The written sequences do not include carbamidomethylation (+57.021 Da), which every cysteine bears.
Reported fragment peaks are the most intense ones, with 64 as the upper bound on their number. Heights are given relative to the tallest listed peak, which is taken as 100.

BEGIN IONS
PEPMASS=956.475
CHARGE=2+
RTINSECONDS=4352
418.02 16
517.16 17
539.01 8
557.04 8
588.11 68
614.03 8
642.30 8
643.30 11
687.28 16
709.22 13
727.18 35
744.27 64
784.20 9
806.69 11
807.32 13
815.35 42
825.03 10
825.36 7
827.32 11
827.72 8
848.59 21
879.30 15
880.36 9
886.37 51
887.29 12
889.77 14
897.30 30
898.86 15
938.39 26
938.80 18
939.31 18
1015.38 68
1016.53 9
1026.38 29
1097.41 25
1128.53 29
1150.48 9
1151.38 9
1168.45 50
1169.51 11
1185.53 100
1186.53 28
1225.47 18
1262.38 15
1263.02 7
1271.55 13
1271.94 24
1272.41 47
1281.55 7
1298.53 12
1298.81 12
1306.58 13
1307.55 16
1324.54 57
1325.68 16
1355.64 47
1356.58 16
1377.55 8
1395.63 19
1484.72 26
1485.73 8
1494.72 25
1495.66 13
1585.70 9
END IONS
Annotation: 418.02 y3+ +NER, 517.16 y4+ +V, 588.11 y5+ +A, 687.28 y6+ +V, 744.27 y7+ +G, 815.35 y8+ +A, 886.37 y9+ +A, 1015.38 y10+ +E, 1128.53 y11+ +L, 1185.53 y12+ +G, 1298.53 y13+ +L, 1355.64 y14+ +G, 1484.72 y15+ +E, 1585.70 y16+ +T, 898.86 y18++ +PN, 557.04 b5+, 614.03 b6+ +G, 727.18 b7+ +L, 784.20 b8+ +G, 897.30 b9+ +L, 1026.38 b10+ +E, 1097.41 b11+ +A, 1168.45 b12+ +A, 1225.47 b13+ +G, 1324.54 b14+ +V, 1395.63 b15+ +A, 1494.72 b16+ +V, 1281.55 y13-NH3+, 709.22 b7-H2O+, 879.30 b9-H2O+, 1150.48 b12-H2O+, 1306.58 b14-H2O+, 1307.55 b14-NH3+, 1377.55 b15-H2O+, 880.36 b9-H2O+ iso1, 887.29 y9+ iso1, 1016.53 y10+ iso1, 1151.38 b12-H2O+ iso1, 1169.51 b12+ iso1, 1186.53 y12+ iso1, 1325.68 b14+ iso1, 1356.58 y14+ iso1, 1485.73 y15+ iso1, 1495.66 b16+ iso1
Candidates, best first:
- DPNTEGLGLEAAGVAVNER (confidence 99%)
Chemical formula: C79H130N24O31
Theoretical neutral mass: 1910.9334 Da
Intensity explained: 79%
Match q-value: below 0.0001
Source protein: Glutathione reductase (gor, A0A7Y2W675)
Residues: 266-284
Order not shown by the fragments: P2-N3, N17-R19

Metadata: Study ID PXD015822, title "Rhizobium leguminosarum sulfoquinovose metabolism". Source species: Rhizobium cf. leguminosarum. The sample: material: whole cell lysate; treatment: sulfoquinovose. Proteins were subjected to digestion with trypsin. Run on LTQ Orbitrap Elite, fragmented with CID. Fragment m/z values are accurate only to about 0.5.